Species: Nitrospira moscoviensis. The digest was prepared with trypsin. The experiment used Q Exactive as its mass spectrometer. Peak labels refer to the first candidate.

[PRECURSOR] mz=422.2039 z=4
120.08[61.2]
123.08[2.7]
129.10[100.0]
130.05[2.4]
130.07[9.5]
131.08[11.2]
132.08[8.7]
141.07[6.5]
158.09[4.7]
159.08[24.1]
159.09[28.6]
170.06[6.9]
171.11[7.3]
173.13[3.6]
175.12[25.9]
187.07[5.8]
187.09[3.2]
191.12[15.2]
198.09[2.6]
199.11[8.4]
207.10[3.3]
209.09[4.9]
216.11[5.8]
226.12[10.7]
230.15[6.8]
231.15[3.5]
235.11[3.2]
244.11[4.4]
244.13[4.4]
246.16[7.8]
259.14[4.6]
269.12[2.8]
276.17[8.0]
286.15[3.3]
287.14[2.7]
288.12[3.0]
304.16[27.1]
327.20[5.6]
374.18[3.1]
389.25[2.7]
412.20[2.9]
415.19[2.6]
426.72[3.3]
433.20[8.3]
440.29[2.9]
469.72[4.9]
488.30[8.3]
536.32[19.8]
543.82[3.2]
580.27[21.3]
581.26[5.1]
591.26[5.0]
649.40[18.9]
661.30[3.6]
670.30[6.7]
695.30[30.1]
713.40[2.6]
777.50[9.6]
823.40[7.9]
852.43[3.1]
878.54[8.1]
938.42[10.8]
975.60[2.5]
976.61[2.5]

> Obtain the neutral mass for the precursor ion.
In daltons, 1684.786, from (m/z − 1.00728) × 4.

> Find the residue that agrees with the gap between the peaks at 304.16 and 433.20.
Between the peaks lies a gap of 129.04, matching glutamate (E), for which the residue mass is 129.04.

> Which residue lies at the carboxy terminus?
Arginine (R)

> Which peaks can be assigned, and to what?
120.08: immonium F | 158.09: y1-NH3 | 159.09: immonium W | 175.12: y1 | 191.12: a2 | 216.11: internal GW-CO | 244.11: internal GW | 244.13: internal DK | 286.15: y2-H2O | 287.14: y2-NH3 | 304.16: y2 | 412.20: y6 2+ | 415.19: y3-H2O | 433.20: y3 | 469.72: y7 2+ | 580.27: y4 | 591.26: y9 2+ | 661.30: y11-H2O 2+ | 670.30: y11 2+ | 695.30: y5 | 823.40: y6 | 938.42: y7

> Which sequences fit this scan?
AFKGTGWDKDFEER, secure
Probably mixed in: TGEPTKLLFTR, charge 3, m/z 421.58; its peaks: 159.08: b2 | 276.17: y2 | 288.12: b3 | 536.32: y4 | 649.40: y5 | 777.50: y6 | 878.54: y7 | 975.60: y8